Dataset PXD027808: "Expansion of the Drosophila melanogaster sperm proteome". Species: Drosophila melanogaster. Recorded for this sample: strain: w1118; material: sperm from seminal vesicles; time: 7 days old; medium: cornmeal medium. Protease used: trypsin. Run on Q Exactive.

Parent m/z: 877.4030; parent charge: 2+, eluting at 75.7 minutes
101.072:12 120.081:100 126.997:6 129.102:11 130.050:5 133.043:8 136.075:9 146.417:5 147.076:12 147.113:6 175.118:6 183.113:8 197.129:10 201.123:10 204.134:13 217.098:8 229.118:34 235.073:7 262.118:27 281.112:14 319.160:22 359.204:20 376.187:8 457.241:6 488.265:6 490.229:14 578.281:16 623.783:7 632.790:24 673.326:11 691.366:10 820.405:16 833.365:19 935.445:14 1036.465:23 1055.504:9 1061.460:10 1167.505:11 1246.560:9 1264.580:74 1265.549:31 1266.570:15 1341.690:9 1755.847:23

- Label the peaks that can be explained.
  120.081 = immonium F, 129.102 = y1-H2O, 147.113 = y1, 201.123 = a2, 204.134 = y2, 229.118 = b2, 262.118 = int FN, 319.160 = y3, 376.187 = b3, 490.229 = b4, 578.281 = y6, 623.783 = y12-H2O++, 632.790 = y12++, 691.366 = y7, 820.405 = y8, 935.445 = y9, 1036.465 = y10, 1167.505 = y11, 1246.560 = y12-H2O, 1264.580 = y12

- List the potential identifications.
  LDFNPMTDELTGTDGK
Chance of being right: 99%
Also possible: n/a